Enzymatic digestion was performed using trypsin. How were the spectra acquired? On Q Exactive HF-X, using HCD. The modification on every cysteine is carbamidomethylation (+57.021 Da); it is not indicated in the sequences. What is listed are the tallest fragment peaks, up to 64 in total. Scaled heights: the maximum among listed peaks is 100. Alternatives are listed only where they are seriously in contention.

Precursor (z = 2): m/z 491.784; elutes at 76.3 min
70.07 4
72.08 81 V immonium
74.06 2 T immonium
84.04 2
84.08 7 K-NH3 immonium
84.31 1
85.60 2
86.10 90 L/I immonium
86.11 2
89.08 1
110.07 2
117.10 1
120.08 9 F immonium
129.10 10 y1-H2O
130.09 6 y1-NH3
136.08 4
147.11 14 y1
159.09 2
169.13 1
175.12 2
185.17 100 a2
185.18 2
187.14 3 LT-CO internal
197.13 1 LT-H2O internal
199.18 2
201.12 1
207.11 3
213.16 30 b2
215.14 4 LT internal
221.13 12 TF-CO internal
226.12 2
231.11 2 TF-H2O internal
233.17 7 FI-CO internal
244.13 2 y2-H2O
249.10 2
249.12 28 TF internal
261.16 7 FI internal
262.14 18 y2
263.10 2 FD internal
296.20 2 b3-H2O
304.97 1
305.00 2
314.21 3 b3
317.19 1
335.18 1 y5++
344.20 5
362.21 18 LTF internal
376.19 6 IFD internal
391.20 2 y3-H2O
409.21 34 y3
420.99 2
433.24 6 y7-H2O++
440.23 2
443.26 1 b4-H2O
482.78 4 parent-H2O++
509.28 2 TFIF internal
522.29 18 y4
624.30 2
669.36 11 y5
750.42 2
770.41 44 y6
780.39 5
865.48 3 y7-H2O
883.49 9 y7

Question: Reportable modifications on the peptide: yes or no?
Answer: No, there is none to report.

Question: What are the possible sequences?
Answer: VLTFIFDK, very strong, 99%

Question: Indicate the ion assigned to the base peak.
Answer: You are looking at a2 at m/z 185.17, which corresponds to the first 2 residues (VL), charge 1+, minus CO.

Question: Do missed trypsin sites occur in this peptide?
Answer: No missed sites.